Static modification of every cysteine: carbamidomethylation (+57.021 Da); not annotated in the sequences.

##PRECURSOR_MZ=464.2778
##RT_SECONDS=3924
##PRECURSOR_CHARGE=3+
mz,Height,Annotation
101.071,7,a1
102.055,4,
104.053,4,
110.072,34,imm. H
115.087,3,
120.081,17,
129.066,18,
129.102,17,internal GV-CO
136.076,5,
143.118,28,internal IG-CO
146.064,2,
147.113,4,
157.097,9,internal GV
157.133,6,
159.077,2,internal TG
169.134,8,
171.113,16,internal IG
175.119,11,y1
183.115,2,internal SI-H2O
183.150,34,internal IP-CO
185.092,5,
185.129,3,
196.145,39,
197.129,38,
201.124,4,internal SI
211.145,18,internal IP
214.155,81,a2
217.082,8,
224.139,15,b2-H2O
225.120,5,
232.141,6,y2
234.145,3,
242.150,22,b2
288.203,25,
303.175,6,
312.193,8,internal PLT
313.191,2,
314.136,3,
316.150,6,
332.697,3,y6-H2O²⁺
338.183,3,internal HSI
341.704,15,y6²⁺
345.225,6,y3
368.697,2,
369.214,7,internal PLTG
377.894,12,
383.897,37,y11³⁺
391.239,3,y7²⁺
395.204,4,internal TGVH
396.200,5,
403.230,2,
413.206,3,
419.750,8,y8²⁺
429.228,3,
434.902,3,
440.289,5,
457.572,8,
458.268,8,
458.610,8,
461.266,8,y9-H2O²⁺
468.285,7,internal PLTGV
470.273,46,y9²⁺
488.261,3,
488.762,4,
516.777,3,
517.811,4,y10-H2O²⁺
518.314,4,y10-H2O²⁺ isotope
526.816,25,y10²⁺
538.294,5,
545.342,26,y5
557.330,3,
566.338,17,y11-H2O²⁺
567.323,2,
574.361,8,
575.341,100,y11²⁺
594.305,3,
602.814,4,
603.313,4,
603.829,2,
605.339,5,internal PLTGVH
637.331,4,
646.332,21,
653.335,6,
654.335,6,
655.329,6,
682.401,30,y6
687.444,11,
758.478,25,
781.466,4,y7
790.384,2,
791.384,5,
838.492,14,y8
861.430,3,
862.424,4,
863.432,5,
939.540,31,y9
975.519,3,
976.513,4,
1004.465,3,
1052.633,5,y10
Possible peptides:
- QIPLTGVHSIIGR 99%
Monoisotopic mass: 1389.8092 Da
Precursor error: +1.7 ppm
Matched intensity: 63%
Cleavages seen: 10 of 12
Neutral mass: 1389.812 Da

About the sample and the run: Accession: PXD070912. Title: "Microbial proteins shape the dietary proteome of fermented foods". The sample: material: tempeh; extract: SDS lysate, S-Trap tryptic peptides. Cleaved with trypsin. The instrument was Orbitrap Exploris 480, and the fragmentation method was HCD.